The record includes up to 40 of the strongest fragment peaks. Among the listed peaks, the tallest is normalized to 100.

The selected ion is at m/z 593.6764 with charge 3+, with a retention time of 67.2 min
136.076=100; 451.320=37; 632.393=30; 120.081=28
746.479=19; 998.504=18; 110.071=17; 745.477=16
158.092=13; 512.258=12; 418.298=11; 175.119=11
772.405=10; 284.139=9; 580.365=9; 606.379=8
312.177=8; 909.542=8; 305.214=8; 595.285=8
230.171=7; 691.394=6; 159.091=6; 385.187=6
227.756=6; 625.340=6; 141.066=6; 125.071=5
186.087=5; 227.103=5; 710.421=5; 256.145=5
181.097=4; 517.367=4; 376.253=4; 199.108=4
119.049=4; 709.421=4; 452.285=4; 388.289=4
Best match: [TMTpro]-LVDLYYQEK[TMTpro]
ID confidence: near certain
Chemical formula: C71[13C]14H133N13[15N]4O23 | Calculated monoisotopic mass: 1778.0111 Da | Precursor mass error: -2.1 ppm | Intensity explained: 46% | Cleavages seen: 6 of 8 | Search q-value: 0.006 | Protein: Superkiller complex protein 3 (SKIC3, Q6PGP7) | Observed mass: 1778.007 Da
Ion assignments: imm. Y 136.076, y1 451.320, b3 632.393, b4 745.477, b1 418.298, y2 580.365, cleaved tag 305.214, y3-NH3 691.394, b2 517.367

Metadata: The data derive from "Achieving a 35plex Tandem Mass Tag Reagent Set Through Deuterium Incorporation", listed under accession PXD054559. In terms of species, the sample is from Homo sapiens. Sample conditions: material: cells. Enzymatic digestion was performed using trypsin. Fragmentation technique: HCD.